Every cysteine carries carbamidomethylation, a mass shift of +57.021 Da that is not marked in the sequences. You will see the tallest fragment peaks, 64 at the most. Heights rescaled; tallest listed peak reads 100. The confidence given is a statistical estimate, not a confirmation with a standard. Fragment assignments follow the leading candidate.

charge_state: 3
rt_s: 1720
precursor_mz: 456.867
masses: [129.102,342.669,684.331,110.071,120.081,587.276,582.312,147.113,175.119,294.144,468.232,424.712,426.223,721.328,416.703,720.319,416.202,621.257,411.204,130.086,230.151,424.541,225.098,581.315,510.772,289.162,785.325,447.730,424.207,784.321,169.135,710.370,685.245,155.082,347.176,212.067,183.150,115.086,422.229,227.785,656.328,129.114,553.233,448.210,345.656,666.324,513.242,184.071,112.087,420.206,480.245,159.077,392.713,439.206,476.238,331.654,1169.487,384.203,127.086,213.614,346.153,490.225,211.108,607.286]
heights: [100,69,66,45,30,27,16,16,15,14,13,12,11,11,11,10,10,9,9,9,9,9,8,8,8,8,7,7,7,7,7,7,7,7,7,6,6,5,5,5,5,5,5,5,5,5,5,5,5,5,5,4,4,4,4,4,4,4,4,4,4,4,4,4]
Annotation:
175.119 y1 +R
289.162 y2 +N
426.223 y3 +H
213.614 y3++
582.312 y5 +GV
710.370 y6 +Q
420.206 y7++ +E
513.242 y9++ +GE
347.176 y6-NH3++
411.204 y7-H2O++
212.067 b2-NH3
110.071 imm. H
112.087 imm. R-NH3
129.114 imm. R
Call: NNDGEEQGVHNR (99%)
Modifications: none
Theoretical neutral mass: 1367.5814 Da
Explained intensity: 20%
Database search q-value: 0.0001
From protein: Golgi integral membrane protein 4 (Golim4, Q8BXA1)
Species: Mus musculus
Residues the ladder does not order: N1-D3, G4-E5, G8-V9

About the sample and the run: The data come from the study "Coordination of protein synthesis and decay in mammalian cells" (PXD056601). Species of origin: Mus musculus. The peptides come from proteins digested with trypsin. Spectra from Orbitrap Exploris 480, fragmentation method HCD.